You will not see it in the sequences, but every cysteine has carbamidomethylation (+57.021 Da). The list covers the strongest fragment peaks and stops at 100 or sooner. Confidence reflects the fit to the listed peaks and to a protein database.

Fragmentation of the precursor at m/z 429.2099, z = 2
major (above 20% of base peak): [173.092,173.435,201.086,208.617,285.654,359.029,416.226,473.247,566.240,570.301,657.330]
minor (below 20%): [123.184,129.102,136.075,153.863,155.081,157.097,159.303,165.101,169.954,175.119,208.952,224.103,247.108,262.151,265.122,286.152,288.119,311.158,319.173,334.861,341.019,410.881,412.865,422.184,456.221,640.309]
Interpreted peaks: 175.119 -> y1+ +R, 262.151 -> y2+ +S, 319.173 -> y3+ +G, 416.226 -> y4+ +P, 208.617 -> y4++, 473.247 -> y5+ +G, 570.301 -> y6+ +P, 285.654 -> y6++, 657.330 -> y7+ +S, 201.086 -> b2+ +AE, 288.119 -> b3+ +S, 456.221 -> y5-NH3+, 640.309 -> y7-NH3+, 173.092 -> a2+, 155.081 -> internal-PG
Likeliest peptide: AESPGPGSR
Probability correct: 0.99
Elemental formula: C34H56N12O14
Precursor mass error: +1.6 ppm
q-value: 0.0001
Protein: E3 ubiquitin-protein ligase MYCBP2 (Mycbp2, Q7TPH6)
Location: 2882-2890

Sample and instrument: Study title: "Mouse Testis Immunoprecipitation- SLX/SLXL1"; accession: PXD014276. Taxon: Mus musculus. Immunoprecipitation of SLX/SLXL1 from mouse testis lysate followed by mass spectrometry. Testes from wild type, Slx knockout, Slxl1 knockout and double knockout males were compared to identify interacting proteins. Experimental condition: material: testis lysate; treatment: SLX/SLXL1 antibody immunoprecipitation. enzyme=trypsin. The method of fragmentation was HCD.